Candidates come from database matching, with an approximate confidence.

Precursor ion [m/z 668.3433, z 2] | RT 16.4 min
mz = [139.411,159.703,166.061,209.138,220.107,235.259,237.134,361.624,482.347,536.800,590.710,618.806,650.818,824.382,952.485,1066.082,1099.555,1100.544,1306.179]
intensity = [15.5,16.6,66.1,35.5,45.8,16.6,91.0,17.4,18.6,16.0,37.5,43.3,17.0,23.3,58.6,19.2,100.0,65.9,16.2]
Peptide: VHFKNTYEAAR
Estimated confidence: fairly confident
Modified residues: none | Molecular formula: C60H90N18O17 | Theoretical neutral mass: 1334.6731 Da | Error: -0.8 ppm | Cleavages seen: 4 of 10 | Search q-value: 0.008
Ion assignments: 209.138 = a2; 237.134 = b2; 618.806 = y10²⁺; 824.382 = y7; 952.485 = y8; 1099.555 = y9

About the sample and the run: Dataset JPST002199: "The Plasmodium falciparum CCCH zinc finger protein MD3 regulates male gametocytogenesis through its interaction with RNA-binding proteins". The sample: organism: Plasmodium falciparum. Digestion enzyme: trypsin. MS2 fragmentation method: HCD.